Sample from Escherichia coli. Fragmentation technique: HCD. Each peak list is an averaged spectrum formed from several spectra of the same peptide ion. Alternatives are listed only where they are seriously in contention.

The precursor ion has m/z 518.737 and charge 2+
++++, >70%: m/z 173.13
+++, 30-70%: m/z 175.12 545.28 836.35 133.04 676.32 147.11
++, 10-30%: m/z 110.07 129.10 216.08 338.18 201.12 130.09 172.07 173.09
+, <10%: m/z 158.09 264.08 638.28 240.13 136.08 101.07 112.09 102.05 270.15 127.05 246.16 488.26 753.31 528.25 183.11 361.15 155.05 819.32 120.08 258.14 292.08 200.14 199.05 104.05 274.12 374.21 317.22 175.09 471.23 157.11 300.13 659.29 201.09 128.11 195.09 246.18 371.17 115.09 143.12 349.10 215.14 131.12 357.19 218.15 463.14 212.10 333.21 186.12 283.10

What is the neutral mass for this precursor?
Using (m/z − 1.00728) × 2, the mass is 1035.459 Da.

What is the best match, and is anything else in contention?
SLC[Carbamidomethyl]MGNQAR
Confidence in the match: 0.99

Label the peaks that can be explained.
y1 (175.12), y2 (246.16), y3 (374.21), y4 (488.26), y5 (545.28), y6 (676.32), y7 (836.35), b2 (201.12), b3 (361.15), y1-H2O (157.11), y1-NH3 (158.09), y3-NH3 (357.19), y4-NH3 (471.23), y5-NH3 (528.25), y6-NH3 (659.29), y7-NH3 (819.32), b2-H2O (183.11), a2 (173.13), int. GN (172.07), int. C[Carbamidomethyl]M-CO (264.08), int. LC[Carbamidomethyl] (274.12), int. C[Carbamidomethyl]M (292.08), int. GNQ (300.13), int. C[Carbamidomethyl]MG (349.10), int. GNQA (371.17), int. C[Carbamidomethyl]MGN (463.14), immonium Q (101.07), immonium M (104.05), immonium R-NH3 (112.09), immonium C(cam) (133.04)